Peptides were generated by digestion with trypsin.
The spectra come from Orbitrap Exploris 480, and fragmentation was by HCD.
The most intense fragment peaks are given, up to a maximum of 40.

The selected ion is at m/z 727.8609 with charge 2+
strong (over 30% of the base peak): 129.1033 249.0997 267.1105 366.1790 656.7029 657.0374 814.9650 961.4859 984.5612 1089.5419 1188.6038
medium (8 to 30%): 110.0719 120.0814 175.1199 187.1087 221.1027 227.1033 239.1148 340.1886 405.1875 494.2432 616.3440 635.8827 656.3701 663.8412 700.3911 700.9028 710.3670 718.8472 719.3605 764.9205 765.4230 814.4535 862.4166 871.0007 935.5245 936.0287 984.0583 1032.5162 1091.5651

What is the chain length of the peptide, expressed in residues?
It has 13 residues.

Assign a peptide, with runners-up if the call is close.
EHVGAVMDLAQER
ID confidence: confident
Alternatives: none

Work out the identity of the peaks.
175.1199 y(1), 616.3440 y(5), 862.4166 y(7), 961.4859 y(8), 1032.5162 y(9), 1089.5419 y(10), 1188.6038 y(11), 267.1105 b(2), 366.1790 b(3), 494.2432 b(5), 249.0997 b(2)-H2O, 405.1875 b(4)-H2O, 239.1148 a(2), 718.8472 p-H2O^2, 110.0719 Imm-H

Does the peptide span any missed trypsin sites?
No.

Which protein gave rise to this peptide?
Elongation factor 4 (lepA, A0A1M6ABP5, Desulfofundulus thermosubterraneus), residues 415 to 427.

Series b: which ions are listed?
b2, b3 and b5.